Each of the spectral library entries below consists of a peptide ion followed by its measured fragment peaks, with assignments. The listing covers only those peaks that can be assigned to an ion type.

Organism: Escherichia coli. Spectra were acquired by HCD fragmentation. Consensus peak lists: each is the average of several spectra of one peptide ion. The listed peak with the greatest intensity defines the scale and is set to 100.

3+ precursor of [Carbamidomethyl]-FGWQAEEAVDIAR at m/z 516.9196
120.082, int 72.3 (F immonium)
143.119, int 32.3 (AV-CO internal)
158.094, int 17.3 (y1-NH3+)
159.093, int 49.1 (W immonium)
171.114, int 14.1 (AV internal)
175.120, int 90.8 (y1+)
177.103, int 39.9 (a1+)
201.089, int 14.7 (AE internal)
246.158, int 31.8 (y2+)
262.121, int 39.4 (b2+)
359.244, int 69.7 (y3+)
448.201, int 27.3 (b3+)
474.272, int 100.0 (y4+)
573.344, int 44.4 (y5+)
576.261, int 45.3 (b4+)
644.379, int 41.9 (y6+)
647.298, int 32.6 (b5+)
755.404, int 11.1 (y7-H2O+)
773.421, int 41.1 (y7+)
Match confidence: almost certain